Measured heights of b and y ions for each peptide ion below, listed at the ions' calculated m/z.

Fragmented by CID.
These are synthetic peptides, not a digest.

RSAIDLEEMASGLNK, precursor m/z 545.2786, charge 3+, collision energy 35
214.63  20 (b4(2+))
216.13  10 (y4(2+))
244.14  50 (b2)
261.16  210 (y2)
272.15  20 (b5(2+))
295.17  20 (y6(2+))
315.18  20 (b3)
328.69  60 (b6(2+))
360.69  150 (y7(2+))
374.24  90 (y3)
393.21  280 (b7(2+))
425.21  110 (y8(2+))
428.26  70 (b4)
431.26  569 (y4)
457.73  649 (b8(2+))
489.73  70 (y9(2+))
518.29  739 (y5)
523.25  709 (b9(2+))
558.77  999 (b10(2+))
589.33  629 (y6)
602.29  839 (b11(2+))
603.79  30 (y11(2+))
630.80  180 (b12(2+))
656.37  210 (b6)
660.33  20 (y12(2+))
687.34  599 (b13(2+))
695.85  150 (y13(2+))
720.37  300 (y7)
739.36  70 (y14(2+))
744.36  539 (b14(2+))
785.42  260 (b7)
849.41  180 (y8)
914.46  370 (b8)
978.46  20 (y9)
1045.50  30 (b9)
1091.54  20 (y10)

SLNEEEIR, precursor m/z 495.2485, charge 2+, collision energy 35
175.12  40 (y1)
201.12  270 (b2)
288.20  100 (y2)
315.17  30 (b3)
395.19  460 (y6(2+))
417.25  240 (y3)
444.21  70 (b4)
451.73  150 (y7(2+))
546.29  300 (y4)
573.25  40 (b5)
675.33  170 (y5)
702.29  60 (b6)
789.37  999 (y6)
815.38  30 (b7)

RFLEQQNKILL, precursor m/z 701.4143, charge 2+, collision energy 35
304.18  20 (b2)
337.68  20 (b5(2+))
417.26  70 (b3)
486.36  10 (y4)
522.78  80 (b8(2+))
546.30  150 (b4)
579.32  999 (b9(2+))
635.87  509 (b10(2+))
674.36  120 (b5)
802.42  120 (b6)
856.53  10 (y7)
916.46  140 (b7)
1044.56  150 (b8)
1157.64  20 (b9)

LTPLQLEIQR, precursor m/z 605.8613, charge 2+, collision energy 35
215.14  10 (b2)
416.26  20 (y3)
498.80  999 (y8(2+))
545.30  30 (y4)
549.32  20 (y9(2+))
658.39  30 (y5)
666.42  10 (b6)
786.45  40 (y6)
996.58  80 (y8)

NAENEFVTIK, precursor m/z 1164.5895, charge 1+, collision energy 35
361.24  295 (y3)
429.17  128 (b4)
460.31  628 (y4)
558.22  551 (b5)
607.38  999 (y5)
705.28  538 (b6)
736.42  371 (y6)
804.35  679 (b7)
850.47  999 (y7)
905.40  563 (b8)
979.51  423 (y8)
1018.48  423 (b9)
1050.55  282 (y9)

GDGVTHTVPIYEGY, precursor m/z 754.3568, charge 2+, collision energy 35
239.10  30 (y2)
368.15  60 (y3)
531.21  270 (y4)
567.25  30 (b6)
570.79  70 (b11(2+))
635.31  579 (b12(2+))
639.82  20 (y11(2+))
644.29  20 (y5)
663.82  390 (b13(2+))
668.30  40 (b7)
741.35  749 (y6)
767.37  999 (b8)
840.41  20 (y7)
864.42  30 (b9)
941.46  10 (y8)
977.51  609 (b10)
1078.52  20 (y9)
1140.57  390 (b11)
1179.57  40 (y10)
1269.61  140 (b12)
1326.63  30 (b13)